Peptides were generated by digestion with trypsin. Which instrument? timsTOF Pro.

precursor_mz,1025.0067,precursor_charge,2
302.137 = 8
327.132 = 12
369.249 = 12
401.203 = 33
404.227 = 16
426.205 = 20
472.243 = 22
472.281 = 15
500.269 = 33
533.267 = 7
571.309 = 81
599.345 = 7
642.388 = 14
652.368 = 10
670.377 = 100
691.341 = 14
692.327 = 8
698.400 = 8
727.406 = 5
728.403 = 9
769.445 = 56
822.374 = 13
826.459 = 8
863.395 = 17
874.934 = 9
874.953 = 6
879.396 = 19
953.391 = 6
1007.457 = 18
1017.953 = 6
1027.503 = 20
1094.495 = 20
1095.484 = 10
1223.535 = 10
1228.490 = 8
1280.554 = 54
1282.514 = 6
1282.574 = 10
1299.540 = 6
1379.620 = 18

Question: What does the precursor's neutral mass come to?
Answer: 2047.999 Da, found by subtracting 1.00728 from the m/z and multiplying the difference by 2.

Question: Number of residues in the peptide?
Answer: Length: 21 residues.

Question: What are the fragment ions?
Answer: b3 = 302.137; internal-VVVA = 369.249; b4 = 401.203; y4 = 404.227; b5 = 500.269; y5 = 533.267; b6 = 571.309; b7-H2O = 652.368; b7 = 670.377; y7 = 691.341; b8 = 769.445; y8 = 822.374; b9 = 826.459; y9 = 879.396; y10 = 1007.457; y11 = 1094.495; y12 = 1223.535; y13 = 1280.554; y14 = 1379.620

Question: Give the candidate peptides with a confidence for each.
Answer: {"SDVVVAVVGESQGMTGEAASR": "99%"}